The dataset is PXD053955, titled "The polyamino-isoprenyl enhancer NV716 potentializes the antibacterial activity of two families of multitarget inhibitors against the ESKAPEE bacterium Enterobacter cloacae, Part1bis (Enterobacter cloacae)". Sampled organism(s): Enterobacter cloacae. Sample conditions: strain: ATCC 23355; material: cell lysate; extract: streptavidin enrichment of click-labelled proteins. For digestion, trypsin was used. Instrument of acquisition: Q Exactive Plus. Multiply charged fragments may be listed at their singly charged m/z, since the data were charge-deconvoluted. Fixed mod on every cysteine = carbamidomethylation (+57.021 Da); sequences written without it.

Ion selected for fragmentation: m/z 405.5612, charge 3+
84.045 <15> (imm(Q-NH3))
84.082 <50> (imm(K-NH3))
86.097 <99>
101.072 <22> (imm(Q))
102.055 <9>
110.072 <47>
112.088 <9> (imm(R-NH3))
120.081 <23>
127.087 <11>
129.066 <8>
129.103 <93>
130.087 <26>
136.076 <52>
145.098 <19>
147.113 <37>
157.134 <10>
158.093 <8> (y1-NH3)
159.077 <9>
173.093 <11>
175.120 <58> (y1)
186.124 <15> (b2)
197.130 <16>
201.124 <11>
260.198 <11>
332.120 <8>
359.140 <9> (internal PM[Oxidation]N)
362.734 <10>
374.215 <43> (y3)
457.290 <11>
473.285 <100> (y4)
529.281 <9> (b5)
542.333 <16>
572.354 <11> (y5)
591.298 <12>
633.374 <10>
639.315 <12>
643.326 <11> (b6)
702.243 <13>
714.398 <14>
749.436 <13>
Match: GKVPM[Oxidation]NVVAQR - 99%
Mods: oxidation on M5; Elemental formula: C51H91N17O15S; Monoisotopic mass: 1213.6601 Da; Precursor mass error: +1.4 ppm; Matched intensity: 37%; Backbone bonds with an ion: 6 of 10; Precursor neutral mass: 1213.662 Da; Residues the ladder does not order: G1-K2, V3-M5, A9-Q10